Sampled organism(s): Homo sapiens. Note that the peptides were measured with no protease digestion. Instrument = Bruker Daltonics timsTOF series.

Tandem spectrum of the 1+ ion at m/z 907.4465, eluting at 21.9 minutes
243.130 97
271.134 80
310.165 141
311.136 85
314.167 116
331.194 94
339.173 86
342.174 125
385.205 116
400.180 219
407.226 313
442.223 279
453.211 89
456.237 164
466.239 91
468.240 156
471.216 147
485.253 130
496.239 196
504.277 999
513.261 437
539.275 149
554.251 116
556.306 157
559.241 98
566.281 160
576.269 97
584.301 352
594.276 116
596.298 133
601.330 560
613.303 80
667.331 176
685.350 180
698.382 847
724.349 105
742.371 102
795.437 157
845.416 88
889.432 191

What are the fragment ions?
y5 = 466.24, y6 = 594.28, b2 = 243.13, b3 = 314.17, b4 = 442.22, b5 = 513.26, b6 = 584.30, b7 = 685.35, b8 = 742.37, y6-H2O = 576.27, b5-NH3 = 496.24, b6-H2O = 566.28, b7-H2O = 667.33, b8-H2O = 724.35, a6 = 556.31, parent-H2O = 889.43, internal AQA = 271.13, internal AQAA = 342.17, internal EAQA = 400.18

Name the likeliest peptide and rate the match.
LEAQAATGF 99%

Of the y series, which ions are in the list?
y5 and y6.

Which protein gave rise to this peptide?
Desmoplakin (DSP, P15924), residues 2292 to 2300; the same sequence is also encoded elsewhere (other genes: 2).

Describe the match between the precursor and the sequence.
The m/z calculates to 907.4520, so the error is -6.0 ppm.